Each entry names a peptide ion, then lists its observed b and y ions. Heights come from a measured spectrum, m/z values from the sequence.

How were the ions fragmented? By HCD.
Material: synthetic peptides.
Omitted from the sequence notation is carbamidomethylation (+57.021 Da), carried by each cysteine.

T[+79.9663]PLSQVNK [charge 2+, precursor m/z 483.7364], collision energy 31
-----
147.1128 | 17.0% (y(1))
261.1557 | 25.0% (y(2))
279.0740 | 2.0% (b(2))
360.2242 | 13.0% (y(3))
393.2294 | 58.0% (y(7)²⁺)
488.2827 | 7.0% (y(4))
575.3148 | 100.0% (y(5))
688.3988 | 59.0% (y(6))
785.4516 | 78.0% (y(7))
-----

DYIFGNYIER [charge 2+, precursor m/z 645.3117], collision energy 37
-----
175.1190 | 32.0% (y(1))
279.0975 | 75.0% (b(2))
304.1616 | 7.0% (y(2))
392.1816 | 6.0% (b(3))
417.2456 | 7.0% (y(3))
580.3090 | 8.0% (y(4))
694.3519 | 8.0% (y(5))
751.3734 | 66.0% (y(6))
898.4418 | 100.0% (y(7))
1011.5258 | 21.0% (y(8))
-----

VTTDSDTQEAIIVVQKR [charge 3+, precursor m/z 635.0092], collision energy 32
-----
175.1190 | 20.0% (y(1))
201.1234 | 54.0% (b(2))
303.2139 | 10.0% (y(2))
315.2083 | 6.0% (y(5)²⁺)
371.7503 | 12.0% (y(6)²⁺)
417.1980 | 3.0% (b(4))
428.2924 | 4.0% (y(7)²⁺)
431.2725 | 31.0% (y(3))
463.8109 | 5.0% (y(8)²⁺)
528.3322 | 4.0% (y(9)²⁺)
530.3409 | 54.0% (y(4))
592.3615 | 9.0% (y(10)²⁺)
619.2570 | 2.0% (b(6))
629.4093 | 81.0% (y(5))
642.8853 | 23.0% (y(11)²⁺)
700.3988 | 15.0% (y(12)²⁺)
742.4934 | 100.0% (y(6))
743.9149 | 44.0% (y(13)²⁺)
801.4283 | 45.0% (y(14)²⁺)
851.9521 | 71.0% (y(15)²⁺)
855.5775 | 51.0% (y(7))
902.4760 | 25.0% (y(16)²⁺)
926.6146 | 48.0% (y(8))
977.4058 | 2.0% (b(9))
1048.4429 | 2.0% (b(10))
1055.6571 | 36.0% (y(9))
1183.7157 | 15.0% (y(10))
1284.7634 | 8.0% (y(11))
1399.7904 | 3.0% (y(12))
1486.8224 | 2.0% (y(13))
-----

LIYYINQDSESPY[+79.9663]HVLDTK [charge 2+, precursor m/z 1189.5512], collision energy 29
-----
227.1754 | 63.0% (b(2))
248.1605 | 99.0% (y(2))
363.1874 | 42.0% (y(3))
390.2387 | 98.0% (b(3))
476.2715 | 50.0% (y(4))
553.3021 | 100.0% (b(4))
575.3399 | 33.0% (y(5))
666.3861 | 14.0% (b(5))
712.3988 | 17.0% (y(6))
856.8618 | 28.0% (y(14)²⁺)
908.4876 | 11.0% (b(7))
913.4038 | 14.0% (y(15)²⁺)
994.9355 | 44.0% (y(16)²⁺)
1023.5146 | 13.0% (b(8))
1052.4812 | 75.0% (y(8))
1076.4672 | 80.0% (y(17)²⁺)
1139.5133 | 66.0% (y(9))
1355.5879 | 47.0% (y(11))
1470.6149 | 41.0% (y(12))
1712.7163 | 42.0% (y(14))
1825.8004 | 11.0% (y(15))
-----

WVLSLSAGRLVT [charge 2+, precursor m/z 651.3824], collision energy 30
-----
120.0655 | 4.0% (y(1))
219.1339 | 4.0% (y(2))
286.1550 | 88.0% (b(2))
399.2391 | 11.0% (b(3))
485.7771 | 8.0% (b(9)²⁺)
486.2711 | 6.0% (b(4))
488.3191 | 2.0% (y(4))
542.3191 | 4.0% (b(10)²⁺)
545.3406 | 16.0% (y(5))
616.3777 | 19.0% (y(6))
686.3872 | 2.0% (b(6))
703.4097 | 63.0% (y(7))
816.4938 | 24.0% (y(8))
903.5258 | 65.0% (y(9))
970.5469 | 3.0% (b(9))
1016.6099 | 100.0% (y(10))
1083.6310 | 5.0% (b(10))
1115.6783 | 9.0% (y(11))
1182.6993 | 2.0% (b(11))
-----